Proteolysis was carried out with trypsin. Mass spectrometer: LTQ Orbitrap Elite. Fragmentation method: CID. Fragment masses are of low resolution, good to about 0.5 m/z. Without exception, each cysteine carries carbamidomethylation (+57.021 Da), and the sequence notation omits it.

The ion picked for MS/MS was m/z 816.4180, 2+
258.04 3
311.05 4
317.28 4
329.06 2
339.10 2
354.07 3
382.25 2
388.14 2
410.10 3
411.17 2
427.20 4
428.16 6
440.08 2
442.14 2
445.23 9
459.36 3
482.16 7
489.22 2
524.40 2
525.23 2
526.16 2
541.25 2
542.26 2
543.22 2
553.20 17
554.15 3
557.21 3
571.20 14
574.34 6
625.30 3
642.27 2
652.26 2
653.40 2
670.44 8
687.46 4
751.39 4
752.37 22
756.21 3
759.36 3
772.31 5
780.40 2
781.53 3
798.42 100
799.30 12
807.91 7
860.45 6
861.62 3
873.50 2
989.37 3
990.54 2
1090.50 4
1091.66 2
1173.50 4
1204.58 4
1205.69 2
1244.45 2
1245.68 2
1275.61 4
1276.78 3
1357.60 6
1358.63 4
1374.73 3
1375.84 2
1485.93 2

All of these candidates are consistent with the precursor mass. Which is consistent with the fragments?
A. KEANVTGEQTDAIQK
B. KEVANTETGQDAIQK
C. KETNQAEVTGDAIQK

B, KEVANTETGQDAIQK. Matched b and y ions stand at 16 for A, 21 for B and 11 for C.

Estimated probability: 99%
Labelled peaks: 752.37 [y14++] | 670.44 [b13-H2O++] | 428.16 [b4] | 574.34 [y5] | 860.45 [y8] | 772.31 [b7] | 1090.50 [y10] | 1173.50 [b11] | 1275.61 [y12] | 1204.58 [y11] | 989.37 [y9] | 410.10 [b4-H2O] | 1276.78 [y12 isotope] | 861.62 [y8 isotope] | 459.36 [y4] | 625.30 [b6-H2O] | 557.21 [y5-NH3] | 1374.73 [y13] | 759.36 [y7] | 339.10 [b3-H2O] | 1205.69 [y11 isotope] | 990.54 [y9 isotope] | 1091.66 [y10 isotope] | 1375.84 [y13 isotope]